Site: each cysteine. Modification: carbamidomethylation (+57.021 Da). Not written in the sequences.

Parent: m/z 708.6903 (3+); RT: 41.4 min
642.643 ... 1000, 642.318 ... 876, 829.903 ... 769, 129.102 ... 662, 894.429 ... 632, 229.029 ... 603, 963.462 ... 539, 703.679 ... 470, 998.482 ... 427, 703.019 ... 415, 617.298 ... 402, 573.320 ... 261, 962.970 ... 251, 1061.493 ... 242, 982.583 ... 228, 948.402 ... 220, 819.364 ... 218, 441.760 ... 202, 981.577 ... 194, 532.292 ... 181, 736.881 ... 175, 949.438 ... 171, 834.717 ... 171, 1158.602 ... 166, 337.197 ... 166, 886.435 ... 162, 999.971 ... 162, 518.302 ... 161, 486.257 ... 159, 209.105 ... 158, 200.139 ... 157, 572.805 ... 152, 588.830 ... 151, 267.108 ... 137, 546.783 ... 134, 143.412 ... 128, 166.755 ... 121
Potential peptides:
1. KAHEWARAIIESDQEQGR (99%)
PTMs: none
Chemical formula: C90H142N30O30
Cleavages seen: 9 of 17
Source protein: Secernin-1 (SCRN1, Q12765)
Position in protein: 349-366
Protein's organism: Homo sapiens
Order not shown by the fragments: A6-I9, S12-D13, Q14-R18
Assigned peaks: 200.139 (b2); 337.197 (b3); 532.292 (b9(2+)); 588.830 (b10(2+)); 617.298 (y5); 703.019 (prec-NH3(3+)); 736.881 (y13(2+)); 819.364 (y7); 829.903 (y14(2+)); 894.429 (y15(2+)); 948.402 (y8); 962.970 (y16(2+)); 998.482 (y17(2+)); 1061.493 (y9)

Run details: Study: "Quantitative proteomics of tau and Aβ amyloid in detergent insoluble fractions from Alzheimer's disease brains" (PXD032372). The sample was sourced from Homo sapiens. The sample: material: frontal cortex; clinical group: Alzheimer's disease. Digested with Lys-N. MS/MS on Orbitrap Eclipse, fragmentation by HCD.